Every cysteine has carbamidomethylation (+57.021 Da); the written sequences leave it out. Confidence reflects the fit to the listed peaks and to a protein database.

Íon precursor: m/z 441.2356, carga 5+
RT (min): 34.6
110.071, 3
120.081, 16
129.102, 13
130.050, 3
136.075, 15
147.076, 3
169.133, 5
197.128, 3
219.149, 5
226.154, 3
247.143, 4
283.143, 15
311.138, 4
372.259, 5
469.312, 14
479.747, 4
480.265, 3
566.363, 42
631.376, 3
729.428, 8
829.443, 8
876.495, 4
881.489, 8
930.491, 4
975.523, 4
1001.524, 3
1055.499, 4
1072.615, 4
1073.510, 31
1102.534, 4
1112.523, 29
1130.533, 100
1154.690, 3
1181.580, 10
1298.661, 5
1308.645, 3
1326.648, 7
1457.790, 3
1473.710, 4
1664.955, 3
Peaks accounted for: 372.259 -> y3, 469.312 -> y4, 566.363 -> y5, 729.428 -> y6, 876.495 -> y7, 1072.615 -> y9, 829.443 -> b7, 479.747 -> b8 2+, 1073.510 -> b9, 1130.533 -> b10, 1326.648 -> b12, 1473.710 -> b13, 129.102 -> y1-H2O, 1055.499 -> b9-H2O, 1112.523 -> b10-H2O, 1308.645 -> b12-H2O, 1102.534 -> a10, 1298.661 -> a12, 169.133 -> int. PV-CO, 197.128 -> int. PV, 219.149 -> int. VF-CO, 226.154 -> int. PK, 247.143 -> int. VF, 283.143 -> int. FY-CO, 311.138 -> int. FY, 120.081 -> immonium F, 136.075 -> immonium Y
Likeliest peptide: SRGLRVCEDGPVFYPPPKK, very high
Molecular formula: C99H156N28O27S; Intensity explained: 87%; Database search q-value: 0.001; From protein: Ribonuclease T2 (RNASET2, O00584); Protein positions: 235-253; Species: Homo sapiens; Order not fixed by the main ion series: S1-C7, P11-V12, P17-K19

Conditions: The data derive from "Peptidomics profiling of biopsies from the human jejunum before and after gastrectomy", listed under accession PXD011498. The biological source of the sample is Homo sapiens. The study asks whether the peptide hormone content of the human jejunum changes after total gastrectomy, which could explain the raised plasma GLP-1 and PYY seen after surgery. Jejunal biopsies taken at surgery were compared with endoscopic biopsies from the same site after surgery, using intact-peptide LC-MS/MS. The sample: material: jejunum biopsy tissue; extract: peptides, guanidine HCl homogenate, acetonitrile precipitation, HLB solid phase extraction, reduced and alkylated. Enzyme field: none; sample not digested. The experiment used Q Exactive as its mass spectrometer.